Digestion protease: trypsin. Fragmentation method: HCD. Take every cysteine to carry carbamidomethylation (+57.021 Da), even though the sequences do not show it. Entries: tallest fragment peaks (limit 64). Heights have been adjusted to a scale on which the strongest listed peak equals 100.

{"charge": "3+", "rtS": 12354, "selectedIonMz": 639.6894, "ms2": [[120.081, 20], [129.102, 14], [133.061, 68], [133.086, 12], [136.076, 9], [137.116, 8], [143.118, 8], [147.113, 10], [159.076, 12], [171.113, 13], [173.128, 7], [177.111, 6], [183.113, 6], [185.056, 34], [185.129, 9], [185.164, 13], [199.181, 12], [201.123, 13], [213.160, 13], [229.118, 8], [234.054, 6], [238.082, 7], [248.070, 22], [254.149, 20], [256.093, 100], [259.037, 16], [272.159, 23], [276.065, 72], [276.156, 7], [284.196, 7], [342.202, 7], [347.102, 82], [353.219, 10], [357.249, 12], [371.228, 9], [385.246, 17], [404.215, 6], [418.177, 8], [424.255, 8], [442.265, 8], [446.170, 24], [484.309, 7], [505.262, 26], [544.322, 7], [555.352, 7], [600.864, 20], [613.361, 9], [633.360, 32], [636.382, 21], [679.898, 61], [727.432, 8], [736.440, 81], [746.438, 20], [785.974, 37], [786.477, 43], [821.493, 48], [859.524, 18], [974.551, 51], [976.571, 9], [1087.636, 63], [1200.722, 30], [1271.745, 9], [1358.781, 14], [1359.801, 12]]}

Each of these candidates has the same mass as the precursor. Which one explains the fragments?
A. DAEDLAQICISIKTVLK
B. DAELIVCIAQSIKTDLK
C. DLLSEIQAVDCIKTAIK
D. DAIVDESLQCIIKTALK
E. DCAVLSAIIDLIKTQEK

DCAVLSAIIDLIKTQEK, option E. The number of matched b and y ions is 1 for A, 1 for B, 3 for C, 1 for D and 22 for E.

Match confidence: 99%
Peak identities: {"b3+": 347.102, "y13++": 736.440, "b2+": 276.065, "y9+": 1087.636, "y12++": 679.898, "y8+": 974.551, "y15++": 821.493, "y14++ isotope": 786.477, "y14++": 785.974, "y5+": 633.360, "y10+": 1200.722, "y4+": 505.262, "b4+": 446.170, "int LSA": 272.159, "a2+": 248.070, "y11++": 636.382, "y6+": 746.438, "int LSA-H2O": 254.149, "y10++": 600.864, "y7+": 859.524, "int LSAI": 385.246, "y12+": 1358.781, "y1-H2O+": 129.102, "int VL-CO": 185.164, "int AV": 171.113, "int LS": 201.123, "int VL": 213.160, "int SA": 159.076, "y1+": 147.113, "int AVLS": 371.228, "y11+": 1271.745, "int AI": 185.129, "y13-H2O++": 727.432, "int ID": 229.118, "int AV-CO": 143.118, "a4+": 418.177, "int LS-CO": 173.128, "y2+": 276.156, "int AVL": 284.196, "y9++": 544.322, "int IID": 342.202, "y3+": 404.215, "int LS-H2O": 183.113}